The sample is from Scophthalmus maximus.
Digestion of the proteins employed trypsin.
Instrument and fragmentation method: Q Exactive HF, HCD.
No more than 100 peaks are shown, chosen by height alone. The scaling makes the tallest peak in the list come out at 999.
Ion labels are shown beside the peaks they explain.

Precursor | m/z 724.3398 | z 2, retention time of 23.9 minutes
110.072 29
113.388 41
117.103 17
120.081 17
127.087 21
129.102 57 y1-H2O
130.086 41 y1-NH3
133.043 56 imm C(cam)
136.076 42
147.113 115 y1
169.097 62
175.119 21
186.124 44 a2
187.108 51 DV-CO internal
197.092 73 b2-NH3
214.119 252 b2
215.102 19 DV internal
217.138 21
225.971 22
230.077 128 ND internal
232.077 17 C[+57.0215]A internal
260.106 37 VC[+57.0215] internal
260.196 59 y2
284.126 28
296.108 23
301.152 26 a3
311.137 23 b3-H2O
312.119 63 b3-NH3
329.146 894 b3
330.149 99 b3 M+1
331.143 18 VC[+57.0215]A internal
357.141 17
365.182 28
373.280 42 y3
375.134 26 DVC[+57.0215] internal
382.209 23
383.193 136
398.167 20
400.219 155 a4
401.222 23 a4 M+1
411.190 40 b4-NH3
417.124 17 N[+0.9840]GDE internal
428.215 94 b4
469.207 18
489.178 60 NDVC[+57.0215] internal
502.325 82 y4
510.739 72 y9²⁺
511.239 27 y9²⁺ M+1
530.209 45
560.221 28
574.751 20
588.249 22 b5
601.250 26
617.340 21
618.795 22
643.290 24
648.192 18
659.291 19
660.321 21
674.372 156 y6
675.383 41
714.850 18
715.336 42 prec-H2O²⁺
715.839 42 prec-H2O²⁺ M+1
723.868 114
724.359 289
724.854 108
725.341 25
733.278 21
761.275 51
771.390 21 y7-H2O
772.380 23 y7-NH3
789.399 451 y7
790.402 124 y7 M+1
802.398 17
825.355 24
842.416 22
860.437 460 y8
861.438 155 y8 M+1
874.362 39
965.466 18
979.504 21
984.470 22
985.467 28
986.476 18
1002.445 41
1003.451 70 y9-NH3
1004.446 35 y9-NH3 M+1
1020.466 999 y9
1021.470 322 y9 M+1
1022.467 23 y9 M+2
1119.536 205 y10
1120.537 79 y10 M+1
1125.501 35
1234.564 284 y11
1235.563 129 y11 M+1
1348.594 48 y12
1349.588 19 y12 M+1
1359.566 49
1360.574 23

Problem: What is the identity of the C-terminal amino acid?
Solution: It is lysine (K).

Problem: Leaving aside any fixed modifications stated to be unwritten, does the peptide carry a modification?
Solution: Yes, it bears carbamidomethylation on C5 and deamidation on N7.

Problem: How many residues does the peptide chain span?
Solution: Peptide length = 13 residues.

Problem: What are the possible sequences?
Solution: VNDVC[+57.0215]AN[+0.9840]GDELIK 0.99

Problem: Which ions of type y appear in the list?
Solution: y1, y2, y3, y4, y6, y7, y8, y9, y10, y11 and y12.

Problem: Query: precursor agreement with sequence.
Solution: Calculation gives m/z 724.3403, hence an error of -0.7 ppm.